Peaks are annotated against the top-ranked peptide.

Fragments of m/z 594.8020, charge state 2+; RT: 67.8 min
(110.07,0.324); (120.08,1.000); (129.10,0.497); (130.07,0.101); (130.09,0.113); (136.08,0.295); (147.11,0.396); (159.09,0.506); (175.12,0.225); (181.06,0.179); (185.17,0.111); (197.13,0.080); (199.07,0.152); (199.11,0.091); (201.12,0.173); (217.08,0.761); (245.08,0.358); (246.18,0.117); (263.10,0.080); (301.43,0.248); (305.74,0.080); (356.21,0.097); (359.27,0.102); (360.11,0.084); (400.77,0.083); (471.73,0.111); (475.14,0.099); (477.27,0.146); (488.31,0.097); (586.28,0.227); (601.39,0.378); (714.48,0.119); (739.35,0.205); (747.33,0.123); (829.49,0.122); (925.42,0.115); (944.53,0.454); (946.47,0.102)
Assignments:
147.11 → y1
246.18 → y2
359.27 → y3
488.31 → y4
601.39 → y5
714.48 → y6
829.49 → y7
944.53 → y8
245.08 → b2
360.11 → b3
475.14 → b4
129.10 → y1-18
130.09 → y1-17
925.42 → b8-18
217.08 → a2
586.28 → p-17^2
Rank 1: DEDDLLEIVK - 0.99
Formula: C51H85N11O21
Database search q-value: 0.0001
Residues the ladder does not order: D1-E2

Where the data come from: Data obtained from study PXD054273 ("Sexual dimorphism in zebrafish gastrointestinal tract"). Taxonomy: Danio rerio. Sample conditions: material: gastrointestinal tract. Cleavage enzyme: trypsin. The mass spectrometer used was Q Exactive HF, with HCD as the fragmentation method.